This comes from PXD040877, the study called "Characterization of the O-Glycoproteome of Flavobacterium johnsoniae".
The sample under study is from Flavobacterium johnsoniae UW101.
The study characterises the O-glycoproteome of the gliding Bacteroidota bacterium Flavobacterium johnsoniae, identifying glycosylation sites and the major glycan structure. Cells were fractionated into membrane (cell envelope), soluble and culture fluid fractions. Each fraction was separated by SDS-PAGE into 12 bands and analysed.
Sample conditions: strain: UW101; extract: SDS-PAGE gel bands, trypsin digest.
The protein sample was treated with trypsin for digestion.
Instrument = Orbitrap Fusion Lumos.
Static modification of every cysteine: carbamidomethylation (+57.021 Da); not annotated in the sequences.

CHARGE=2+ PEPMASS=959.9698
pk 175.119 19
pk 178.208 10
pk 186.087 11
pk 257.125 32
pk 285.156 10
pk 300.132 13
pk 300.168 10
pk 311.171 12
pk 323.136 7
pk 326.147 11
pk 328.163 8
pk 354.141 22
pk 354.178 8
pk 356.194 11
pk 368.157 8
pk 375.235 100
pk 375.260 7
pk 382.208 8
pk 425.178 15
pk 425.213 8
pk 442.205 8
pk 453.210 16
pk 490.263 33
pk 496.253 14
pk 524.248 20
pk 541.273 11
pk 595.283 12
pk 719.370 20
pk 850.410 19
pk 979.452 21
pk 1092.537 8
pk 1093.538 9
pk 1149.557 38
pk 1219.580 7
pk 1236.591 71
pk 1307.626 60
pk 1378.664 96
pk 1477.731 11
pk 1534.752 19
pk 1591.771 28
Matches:
* AANAGGVAASGLEMTQN[Deamidated]SIR (prob. 99%)
Calculated mass: 1917.9214 Da; Precursor mass error: +1.9 ppm; Bond coverage: 15 of 19; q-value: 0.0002; Neutral mass: 1917.925 Da
Peaks accounted for:
pk 175.119 19 y1
pk 178.208 10 n/a
pk 186.087 11 internal AN
pk 257.125 32 b3
pk 285.156 10 internal AGGV
pk 300.132 13 internal NAGG
pk 300.168 10 a4
pk 311.171 12 n/a
pk 323.136 7 n/a
pk 326.147 11 n/a
pk 328.163 8 b4
pk 354.141 22 n/a
pk 354.178 8 n/a
pk 356.194 11 n/a
pk 368.157 8 b5-NH3
pk 375.235 100 y3
pk 375.260 7 n/a
pk 382.208 8 n/a
pk 425.178 15 b6-NH3
pk 425.213 8 n/a
pk 442.205 8 b6
pk 453.210 16 n/a
pk 490.263 33 y4
pk 496.253 14 n/a
pk 524.248 20 b7-NH3
pk 541.273 11 b7
pk 595.283 12 b8-NH3
pk 719.370 20 y6
pk 850.410 19 y7
pk 979.452 21 y8
pk 1092.537 8 y9
pk 1093.538 9 y9 iso1
pk 1149.557 38 y10
pk 1219.580 7 n/a
pk 1236.591 71 y11
pk 1307.626 60 y12
pk 1378.664 96 y13
pk 1477.731 11 y14
pk 1534.752 19 y15
pk 1591.771 28 y16